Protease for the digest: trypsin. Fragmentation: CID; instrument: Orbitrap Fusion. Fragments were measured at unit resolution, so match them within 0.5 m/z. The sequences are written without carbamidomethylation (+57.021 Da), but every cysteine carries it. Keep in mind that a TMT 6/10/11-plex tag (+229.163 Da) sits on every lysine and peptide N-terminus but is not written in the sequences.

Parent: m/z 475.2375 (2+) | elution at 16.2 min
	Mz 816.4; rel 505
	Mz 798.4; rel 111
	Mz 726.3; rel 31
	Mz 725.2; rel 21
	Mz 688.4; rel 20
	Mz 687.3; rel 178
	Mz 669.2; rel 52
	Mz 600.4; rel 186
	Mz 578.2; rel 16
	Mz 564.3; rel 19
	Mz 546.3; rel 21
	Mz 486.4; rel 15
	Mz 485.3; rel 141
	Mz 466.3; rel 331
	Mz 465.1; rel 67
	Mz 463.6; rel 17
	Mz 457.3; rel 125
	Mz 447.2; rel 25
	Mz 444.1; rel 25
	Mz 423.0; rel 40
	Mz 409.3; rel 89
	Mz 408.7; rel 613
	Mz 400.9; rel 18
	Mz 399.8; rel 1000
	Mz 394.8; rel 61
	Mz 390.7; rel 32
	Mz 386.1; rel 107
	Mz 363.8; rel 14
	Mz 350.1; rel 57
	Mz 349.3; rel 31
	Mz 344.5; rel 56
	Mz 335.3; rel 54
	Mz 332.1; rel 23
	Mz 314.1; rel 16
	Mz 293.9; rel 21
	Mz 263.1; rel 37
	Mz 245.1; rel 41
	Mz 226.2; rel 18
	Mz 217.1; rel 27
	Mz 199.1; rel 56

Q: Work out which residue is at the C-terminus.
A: It is aspartate (D).

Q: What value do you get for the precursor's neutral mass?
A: 948.460 Da; that is (m/z − 1.00728) times 2.

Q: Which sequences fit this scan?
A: GVVDSED
Probability: 0.99
Other contenders: none in contention

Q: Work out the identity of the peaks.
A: y2-H2O 245.1, y2 263.1, y3-H2O 332.1, y3 350.1, b2 386.1, y4-H2O 447.2, a3 457.3, y4 465.1, parent-H2O++ 466.3, b3 485.3, b3 isotope 486.4, y5-H2O 546.3, b4 600.4, b5 687.3, b5 isotope 688.4, b6-H2O 798.4, b6 816.4

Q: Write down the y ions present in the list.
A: y2, y3 and y4.

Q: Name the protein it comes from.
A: Putative heat shock protein HSP 90-alpha A4 (HSP90AA4P, Q58FG1), residues 191 to 197; it is shared, with other genes numbering 4.

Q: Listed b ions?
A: b2, b3, b4, b5 and b6.